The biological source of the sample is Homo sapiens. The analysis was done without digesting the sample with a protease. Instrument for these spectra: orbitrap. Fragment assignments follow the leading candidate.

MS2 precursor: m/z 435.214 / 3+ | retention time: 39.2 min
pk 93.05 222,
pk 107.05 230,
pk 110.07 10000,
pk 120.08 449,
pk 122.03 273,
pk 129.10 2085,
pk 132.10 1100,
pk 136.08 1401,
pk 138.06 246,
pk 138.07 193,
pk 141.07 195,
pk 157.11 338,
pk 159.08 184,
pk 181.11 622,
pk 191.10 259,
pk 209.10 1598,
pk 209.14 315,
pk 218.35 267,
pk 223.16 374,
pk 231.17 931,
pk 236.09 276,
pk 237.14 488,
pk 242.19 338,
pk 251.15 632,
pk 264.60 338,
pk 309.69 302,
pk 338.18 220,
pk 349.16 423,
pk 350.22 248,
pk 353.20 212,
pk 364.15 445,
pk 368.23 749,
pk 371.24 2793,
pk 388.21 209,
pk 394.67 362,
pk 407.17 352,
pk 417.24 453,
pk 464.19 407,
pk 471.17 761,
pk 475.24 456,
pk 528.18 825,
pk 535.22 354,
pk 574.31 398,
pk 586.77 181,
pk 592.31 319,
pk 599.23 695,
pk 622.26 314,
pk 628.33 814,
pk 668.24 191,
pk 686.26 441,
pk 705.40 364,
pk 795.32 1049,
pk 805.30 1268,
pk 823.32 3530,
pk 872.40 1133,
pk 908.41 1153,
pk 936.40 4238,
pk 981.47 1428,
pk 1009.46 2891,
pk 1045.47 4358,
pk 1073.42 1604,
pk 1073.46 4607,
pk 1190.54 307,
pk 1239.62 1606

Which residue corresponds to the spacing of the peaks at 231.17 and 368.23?
The spacing comes out at 137.06. That corresponds to histidine (H), residue mass 137.06.

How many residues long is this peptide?
12 residues long.

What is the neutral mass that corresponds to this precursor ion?
That works out to 1302.620 Da: (m/z − 1.00728) × 3.

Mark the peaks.
132.10 (y_1), 231.17 (y_2), 368.23 (y_3), 309.69 (y_5(2+)), 705.40 (y_6), 353.20 (y_6(2+)), 417.24 (y_8(2+)), 209.10 (b_2), 471.17 (b_4), 236.09 (b_4(2+)), 264.60 (b_5(2+)), 599.23 (b_6), 686.26 (b_7), 823.32 (b_8), 936.40 (b_9), 1073.46 (b_10), 586.77 (b_11(2+)), 350.22 (y_3-18), 407.17 (b_4-64), 464.19 (b_5-64), 535.22 (b_6-64), 622.26 (b_7-64), 668.24 (b_7-18), 805.30 (b_8-18), 872.40 (b_9-64), 1009.46 (b_10-64), 181.11 (a_2), 795.32 (a_8), 908.41 (a_9), 1045.47 (a_10), 141.07 (internal-AS-18), 159.08 (internal-AS), 209.14 (internal-HV-28), 223.16 (internal-HL-28), 237.14 (internal-HV), 251.15 (internal-HL), 338.18 (internal-SHL), 388.21 (internal-HLH), 475.24 (internal-SHLH), 110.07 (immonium H)

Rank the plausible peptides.
HAM(ox)DGASHLHVL 0.99

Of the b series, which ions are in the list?
b2, b4, b5, b6, b7, b8, b9, b10 and b11.

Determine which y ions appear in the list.
y1, y2, y3, y5, y6 and y8.